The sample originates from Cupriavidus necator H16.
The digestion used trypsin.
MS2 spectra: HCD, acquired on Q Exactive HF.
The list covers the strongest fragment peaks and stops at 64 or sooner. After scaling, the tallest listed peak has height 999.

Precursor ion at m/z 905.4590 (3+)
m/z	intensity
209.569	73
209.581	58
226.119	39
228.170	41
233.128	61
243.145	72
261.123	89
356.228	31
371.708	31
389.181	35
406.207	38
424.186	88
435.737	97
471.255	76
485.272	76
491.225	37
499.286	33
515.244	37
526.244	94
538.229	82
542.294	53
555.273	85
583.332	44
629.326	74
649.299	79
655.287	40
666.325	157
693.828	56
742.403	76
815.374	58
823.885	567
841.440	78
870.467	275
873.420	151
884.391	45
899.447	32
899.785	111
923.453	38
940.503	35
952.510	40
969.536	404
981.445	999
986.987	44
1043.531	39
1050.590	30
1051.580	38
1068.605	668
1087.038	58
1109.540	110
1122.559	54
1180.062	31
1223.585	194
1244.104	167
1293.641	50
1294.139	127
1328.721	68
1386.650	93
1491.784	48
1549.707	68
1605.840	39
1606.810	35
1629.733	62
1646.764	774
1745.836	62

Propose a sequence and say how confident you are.
#1 KVGADASLQVVPYYNKPTQEGMYR (confidence 0.99)

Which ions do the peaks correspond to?
526.24 = y4, 655.29 = y5 +E, 884.39 = y7 +TQ, 981.45 = y8 +P, 491.23 = y8^2, 1109.54 = y9 +K, 555.27 = y9^2, 1223.59 = y10 +N, 1386.65 = y11 +Y, 693.83 = y11^2, 1549.71 = y12 +Y, 1646.76 = y13 +P, 823.89 = y13^2, 1745.84 = y14 +V, 873.42 = y14^2, 986.99 = y16^2 +QV, 1043.53 = y17^2 +L, 1087.04 = y18^2 +S, 1122.56 = y19^2 +A, 1180.06 = y20^2 +D, 1244.10 = y22^2 +GA, 1293.64 = y23^2 +V, 228.17 = b2 +KV, 356.23 = b4 +GA, 471.26 = b5 +D, 542.29 = b6 +A, 629.33 = b7 +S, 742.40 = b8 +L, 371.71 = b8^2, 870.47 = b9 +Q, 435.74 = b9^2, 969.54 = b10 +V, 485.27 = b10^2, 1068.61 = b11 +V, 583.33 = b12^2 +P, 1328.72 = b13 +Y, 1491.78 = b14 +Y, 1605.84 = b15 +N, 1629.73 = y13-NH3, 815.37 = y13-NH3^2, 952.51 = b10-NH3, 1050.59 = b11-H2O, 1051.58 = b11-NH3, 899.45 = prec-H2O^3, 899.79 = prec-NH3^3, 233.13 = int. PY-CO, 243.15 = int. NK, 261.12 = int. PY, 406.21 = int. YNK, 424.19 = int. PYY, 538.23 = int. PYYN, 666.33 = int. PYYNK, 1294.14 = y23^2 iso1

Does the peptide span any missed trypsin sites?
1 altogether: after K1.

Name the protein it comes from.
4-hydroxy-tetrahydrodipicolinate synthase (dapA, Q0KCC6), residues 96 to 119.

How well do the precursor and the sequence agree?
The m/z calculates to 905.4584, so the error is +0.7 ppm.

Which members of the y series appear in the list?
y4, y5, y7, y8, y9, y10, y11, y12, y13, y14, y16, y17, y18, y19, y20, y22 and y23.